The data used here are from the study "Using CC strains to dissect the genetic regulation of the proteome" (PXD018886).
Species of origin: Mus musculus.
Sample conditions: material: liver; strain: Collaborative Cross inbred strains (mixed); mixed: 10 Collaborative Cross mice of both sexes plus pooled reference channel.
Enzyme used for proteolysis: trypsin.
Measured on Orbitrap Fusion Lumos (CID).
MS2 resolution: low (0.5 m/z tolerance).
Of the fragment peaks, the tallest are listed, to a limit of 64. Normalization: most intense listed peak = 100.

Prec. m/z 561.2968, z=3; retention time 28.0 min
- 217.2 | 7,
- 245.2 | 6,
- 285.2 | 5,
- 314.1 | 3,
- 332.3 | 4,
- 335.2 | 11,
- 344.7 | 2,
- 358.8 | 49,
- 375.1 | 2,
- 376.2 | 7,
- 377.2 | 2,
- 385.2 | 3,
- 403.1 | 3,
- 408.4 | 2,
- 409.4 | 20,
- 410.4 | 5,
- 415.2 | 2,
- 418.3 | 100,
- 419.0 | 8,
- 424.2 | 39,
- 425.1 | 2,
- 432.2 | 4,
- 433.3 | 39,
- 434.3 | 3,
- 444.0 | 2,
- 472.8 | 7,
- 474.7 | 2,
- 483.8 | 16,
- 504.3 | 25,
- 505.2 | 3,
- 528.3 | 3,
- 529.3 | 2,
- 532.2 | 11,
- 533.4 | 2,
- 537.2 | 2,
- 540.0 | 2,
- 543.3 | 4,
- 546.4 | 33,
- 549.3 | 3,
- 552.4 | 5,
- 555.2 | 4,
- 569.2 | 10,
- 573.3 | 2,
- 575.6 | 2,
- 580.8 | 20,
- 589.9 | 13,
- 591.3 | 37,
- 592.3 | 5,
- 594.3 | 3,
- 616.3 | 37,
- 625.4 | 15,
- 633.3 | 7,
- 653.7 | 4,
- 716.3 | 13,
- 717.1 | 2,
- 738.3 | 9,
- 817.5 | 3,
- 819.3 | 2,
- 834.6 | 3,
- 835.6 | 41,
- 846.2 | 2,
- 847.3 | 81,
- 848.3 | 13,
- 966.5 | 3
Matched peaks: 285.2 b3(2+), 358.8 b4(2+), 376.2 y1, 377.2 y1 13C, 409.4 y6-18(2+), 418.3 y6(2+), 424.2 b5(2+), 432.2 b2, 433.3 y2, 434.3 y2 13C, 472.8 b6(2+), 483.8 y7(2+), 504.3 y3, 505.2 y3 13C, 546.4 b7(2+), 569.2 b3, 580.8 b8-18(2+), 589.9 b8(2+), 591.3 y4, 592.3 y4 13C, 616.3 b9-18(2+), 625.4 b9(2+), 653.7 b10(2+), 716.3 b4, 717.1 b4 13C, 738.3 y5, 835.6 y6, 847.3 b5, 848.3 b5 13C, 966.5 y7
Top candidate: [+229.1629]-SDHFMPFSAGK[+229.1629] (confidence 99%)
Modifications: a TMT 6/10/11-plex tag on the N-terminus and a TMT 6/10/11-plex tag on K11 | Molecular formula: C71[13C]8H118N16[15N]2O20S | Monoisotopic mass: 1680.8700 Da | Precursor error: -0.8 ppm | Cleavages seen: 9 of 10 | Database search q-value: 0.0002 | Protein: Cytochrome P450 2C39 (Cyp2c39, P56656) | Protein's organism: Mus musculus